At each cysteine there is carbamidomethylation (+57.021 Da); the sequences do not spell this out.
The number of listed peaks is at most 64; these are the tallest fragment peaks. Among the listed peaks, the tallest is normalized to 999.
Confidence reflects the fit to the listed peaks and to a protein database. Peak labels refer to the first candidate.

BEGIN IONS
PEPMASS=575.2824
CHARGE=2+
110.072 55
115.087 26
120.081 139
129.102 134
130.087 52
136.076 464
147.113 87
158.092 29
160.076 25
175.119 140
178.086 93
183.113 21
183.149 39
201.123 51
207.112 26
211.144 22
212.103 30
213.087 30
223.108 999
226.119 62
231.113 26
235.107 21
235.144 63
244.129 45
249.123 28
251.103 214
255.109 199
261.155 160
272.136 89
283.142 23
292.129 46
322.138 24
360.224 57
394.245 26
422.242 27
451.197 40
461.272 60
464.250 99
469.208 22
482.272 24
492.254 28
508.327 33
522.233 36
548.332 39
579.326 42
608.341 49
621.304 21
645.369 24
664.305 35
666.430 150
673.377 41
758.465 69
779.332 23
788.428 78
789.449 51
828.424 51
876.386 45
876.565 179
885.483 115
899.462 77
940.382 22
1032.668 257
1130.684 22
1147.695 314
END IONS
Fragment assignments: 147.113: y1 +K | 261.155: y2 +N | 360.224: y3 +V | 461.272: y4 +T | 608.341: y5 +F | 828.424: y7 +GY | 899.462: y8 +A | 251.103: b2 +SY | 322.138: b3 +A | 129.102: y1-H2O | 130.087: y1-NH3 | 244.129: y2-NH3 | 223.108: a2 | 183.113: int. TV-H2O | 201.123: int. TV | 207.112: int. YA-CO | 231.113: int. FT-H2O | 235.107: int. YA | 249.123: int. FT | 292.129: int. YAG | 469.208: int. GYFT | 120.081: Imm-F | 136.076: Imm-Y
Call: SYAGYFTVNK
Conf.: 99%
Modifications: none; Molecular formula: C54H76N12O16; Mass error: +0.0 ppm; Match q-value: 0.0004; Observed mass: 1148.550 Da

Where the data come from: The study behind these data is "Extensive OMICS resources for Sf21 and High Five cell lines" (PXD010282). The study's record names Spodoptera frugiperda and Trichoplusia ni. Sample conditions: strain: Sf21; material: cells; extract: tryptic peptides, high pH reversed-phase prefractionated; method: MaxQuant Andromeda peak list, HCD FTMS. Protein cleavage by trypsin. Note that fragments of known charge are reported as if singly charged.